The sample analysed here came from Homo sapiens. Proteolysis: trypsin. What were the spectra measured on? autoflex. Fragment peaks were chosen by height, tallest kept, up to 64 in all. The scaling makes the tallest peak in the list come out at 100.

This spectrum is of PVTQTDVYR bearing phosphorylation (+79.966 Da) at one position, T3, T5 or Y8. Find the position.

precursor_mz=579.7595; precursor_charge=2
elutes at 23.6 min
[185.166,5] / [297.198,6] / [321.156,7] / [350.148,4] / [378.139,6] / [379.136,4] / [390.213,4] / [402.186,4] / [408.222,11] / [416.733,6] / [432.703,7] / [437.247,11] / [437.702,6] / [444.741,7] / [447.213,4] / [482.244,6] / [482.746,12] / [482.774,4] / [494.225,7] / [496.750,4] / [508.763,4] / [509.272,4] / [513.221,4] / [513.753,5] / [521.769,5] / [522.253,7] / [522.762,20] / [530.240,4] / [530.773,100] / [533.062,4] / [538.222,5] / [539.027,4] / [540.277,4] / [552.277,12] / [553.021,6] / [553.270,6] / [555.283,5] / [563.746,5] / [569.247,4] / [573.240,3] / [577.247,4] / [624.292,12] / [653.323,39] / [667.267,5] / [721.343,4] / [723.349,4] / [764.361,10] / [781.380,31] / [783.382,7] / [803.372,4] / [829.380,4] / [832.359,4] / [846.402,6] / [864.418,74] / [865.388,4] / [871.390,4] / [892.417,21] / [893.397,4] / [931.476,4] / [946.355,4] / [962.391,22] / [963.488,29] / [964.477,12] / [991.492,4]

It sits on T3: PVT(+79.97)QTDVYR. A fit to b3 at 378.139, y5 at 653.323 and y6 at 781.380 is obtained with T3 and not with T5. y4 at 552.277, y5 at 653.323 and y6 at 781.380: consistent with T3, not with Y8.

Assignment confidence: 0.99
Annotation: 321.156 is y2-NH3 | 350.148 is a3 | 378.139 is b3 | 408.222 is b4-H3PO4 | 437.247 is y3 | 482.244 is y8-H3PO4²⁺ | 509.272 is b5-H3PO4 | 530.773 is precursor-H3PO4²⁺ | 552.277 is y4 | 624.292 is b6-H3PO4 | 653.323 is y5 | 764.361 is y6-NH3 | 781.380 is y6 | 864.418 is y7-H3PO4 | 962.391 is y7 | 963.488 is y8-H3PO4